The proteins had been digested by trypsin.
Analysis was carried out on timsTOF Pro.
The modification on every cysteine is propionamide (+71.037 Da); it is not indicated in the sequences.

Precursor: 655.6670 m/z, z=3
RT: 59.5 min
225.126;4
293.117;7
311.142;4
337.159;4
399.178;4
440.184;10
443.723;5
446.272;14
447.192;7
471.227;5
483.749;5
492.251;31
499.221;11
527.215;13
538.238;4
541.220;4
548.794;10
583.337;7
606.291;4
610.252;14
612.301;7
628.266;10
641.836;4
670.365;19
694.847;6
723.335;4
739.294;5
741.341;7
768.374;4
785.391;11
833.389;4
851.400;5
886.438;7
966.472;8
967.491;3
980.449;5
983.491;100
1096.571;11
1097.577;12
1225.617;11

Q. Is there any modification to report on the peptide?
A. No, none.

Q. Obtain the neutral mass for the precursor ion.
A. 1963.979 Da, which is the difference m/z − 1.00728 multiplied by 3.

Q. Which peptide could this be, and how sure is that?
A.
1. IQTSFYELPTDSHASLR (99%)

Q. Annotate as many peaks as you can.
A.
225.13: b2-NH3
311.14: internal FY
440.18: internal FYE
443.72: y8++
446.27: y4
492.25: y9++
499.22: internal TSFY
527.22: internal SFYE
548.79: y10++
583.34: y5
670.37: y6
694.85: y12++
723.34: b6-NH3
768.37: y13++
785.39: y7
851.40: b7-H2O
886.44: y8
966.47: y9-NH3
983.49: y9
1096.57: y10
1097.58: y10 M+1
1225.62: y11

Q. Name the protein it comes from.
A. Transportin-3 (TNPO3, Q9Y5L0), residues 71 to 87.